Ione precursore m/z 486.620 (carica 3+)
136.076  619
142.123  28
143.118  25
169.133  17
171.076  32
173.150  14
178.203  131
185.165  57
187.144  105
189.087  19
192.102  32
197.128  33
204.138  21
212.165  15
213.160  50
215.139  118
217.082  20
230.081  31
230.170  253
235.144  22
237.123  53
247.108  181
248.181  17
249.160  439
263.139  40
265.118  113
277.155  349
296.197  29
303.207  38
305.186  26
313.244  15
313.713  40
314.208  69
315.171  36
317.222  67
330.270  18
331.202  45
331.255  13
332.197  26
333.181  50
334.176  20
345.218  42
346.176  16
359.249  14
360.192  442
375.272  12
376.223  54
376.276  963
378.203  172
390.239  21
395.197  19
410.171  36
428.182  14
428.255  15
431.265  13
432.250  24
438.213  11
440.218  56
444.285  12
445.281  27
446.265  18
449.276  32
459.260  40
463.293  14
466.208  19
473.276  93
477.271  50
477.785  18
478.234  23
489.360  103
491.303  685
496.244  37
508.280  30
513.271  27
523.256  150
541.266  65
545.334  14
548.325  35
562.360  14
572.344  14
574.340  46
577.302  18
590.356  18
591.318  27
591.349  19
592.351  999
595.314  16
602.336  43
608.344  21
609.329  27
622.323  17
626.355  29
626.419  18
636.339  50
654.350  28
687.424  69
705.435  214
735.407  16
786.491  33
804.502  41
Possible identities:
* YLYTLVITDK[TMT6plex] - 99%
Modifications: a TMT 6/10/11-plex tag on K10 | Chemical formula: C67[13C]4H113N12[15N]O19 | Share of listed intensity explained: 78% | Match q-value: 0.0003 | Protein's organism: Mus musculus | Residues whose order the peaks leave open: Y1-L2
Assigned peaks: 376.276 = y1 | 491.303 = y2 | 592.351 = y3 | 705.435 = y4 | 804.502 = y5 | 591.349 = y8^2+ | 277.155 = b2 | 440.218 = b3 | 541.266 = b4 | 654.350 = b5 | 359.249 = y1-NH3 | 574.340 = y3-H2O | 687.424 = y4-H2O | 786.491 = y5-H2O | 523.256 = b4-H2O | 636.339 = b5-H2O | 735.407 = b6-H2O | 249.160 = a2 | 513.271 = a4 | 626.355 = a5 | 185.165 = int LV-CO | 187.144 = int TL-CO | 189.087 = int TD-CO | 197.128 = int TL-H2O | 213.160 = int LV | 215.139 = int TL | 217.082 = int TD | 237.123 = int YT-CO | 247.108 = int YT-H2O | 265.118 = int YT | 296.197 = int TLV-H2O | 314.208 = int TLV | 360.192 = int LYT-H2O | 378.203 = int LYT | 477.271 = int YTLV | 136.076 = immonium Y | 230.170 = whole tag

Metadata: Origin (species): Mus musculus. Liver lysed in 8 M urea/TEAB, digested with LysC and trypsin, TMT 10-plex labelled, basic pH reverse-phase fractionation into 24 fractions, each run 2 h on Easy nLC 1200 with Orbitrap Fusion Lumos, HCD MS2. The proteins underwent trypsin digestion. Mass spectrometer Orbitrap Fusion Lumos, fragmentation HCD.